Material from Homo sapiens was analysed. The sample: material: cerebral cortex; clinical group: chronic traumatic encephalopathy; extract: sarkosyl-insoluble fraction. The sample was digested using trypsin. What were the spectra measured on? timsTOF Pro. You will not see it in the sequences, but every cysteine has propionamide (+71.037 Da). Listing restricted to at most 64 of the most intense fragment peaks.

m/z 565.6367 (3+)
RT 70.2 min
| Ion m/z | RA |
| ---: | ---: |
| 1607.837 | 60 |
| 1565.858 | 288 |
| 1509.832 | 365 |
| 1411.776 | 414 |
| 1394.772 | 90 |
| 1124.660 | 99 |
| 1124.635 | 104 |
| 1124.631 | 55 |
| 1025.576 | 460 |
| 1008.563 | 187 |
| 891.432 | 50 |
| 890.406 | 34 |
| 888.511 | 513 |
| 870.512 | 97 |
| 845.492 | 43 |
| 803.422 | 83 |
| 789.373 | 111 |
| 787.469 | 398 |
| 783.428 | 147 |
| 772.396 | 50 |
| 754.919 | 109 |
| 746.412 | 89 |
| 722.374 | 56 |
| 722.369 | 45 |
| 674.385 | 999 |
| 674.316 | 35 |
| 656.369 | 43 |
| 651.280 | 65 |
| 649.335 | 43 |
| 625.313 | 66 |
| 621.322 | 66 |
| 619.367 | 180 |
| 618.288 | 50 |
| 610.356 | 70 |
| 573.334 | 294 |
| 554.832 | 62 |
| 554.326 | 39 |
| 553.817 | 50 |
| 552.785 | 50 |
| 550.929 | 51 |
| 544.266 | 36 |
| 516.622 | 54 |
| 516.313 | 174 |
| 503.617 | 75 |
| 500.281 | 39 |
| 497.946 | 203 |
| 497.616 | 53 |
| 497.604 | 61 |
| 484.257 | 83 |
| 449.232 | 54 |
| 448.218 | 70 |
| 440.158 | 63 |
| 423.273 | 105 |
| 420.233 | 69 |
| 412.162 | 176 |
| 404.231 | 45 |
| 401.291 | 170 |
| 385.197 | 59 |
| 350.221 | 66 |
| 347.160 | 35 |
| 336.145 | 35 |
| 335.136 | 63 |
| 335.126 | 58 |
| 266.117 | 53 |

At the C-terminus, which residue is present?
Arginine, symbol R.

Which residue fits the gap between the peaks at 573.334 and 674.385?
Spacing 101.051 -> threonine (T), residue mass 101.048.

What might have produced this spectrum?
EGPCLVHTITGDLLR, probability 0.99

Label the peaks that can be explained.
266.117 b3-H2O | 350.221 internal-LVH | 401.291 y3 | 440.158 b4-H2O | 484.257 internal-PCLV | 503.617 y13+++ | 516.313 y4 | 552.785 b10-H2O++ | 553.817 y10-H2O++ | 573.334 y5 | 610.356 y11-H2O++ | 619.367 y11++ | 621.322 internal-PCLVH | 656.369 y6-H2O | 674.385 y6 | 722.369 internal-PCLVHT | 746.412 y13-NH3++ | 754.919 y13++ | 783.428 y14++ | 787.469 y7 | 789.373 b7-H2O | 870.512 y8-H2O | 888.511 y8 | 1008.563 y9-NH3 | 1025.576 y9 | 1124.635 y10 | 1411.776 y12 | 1565.858 y14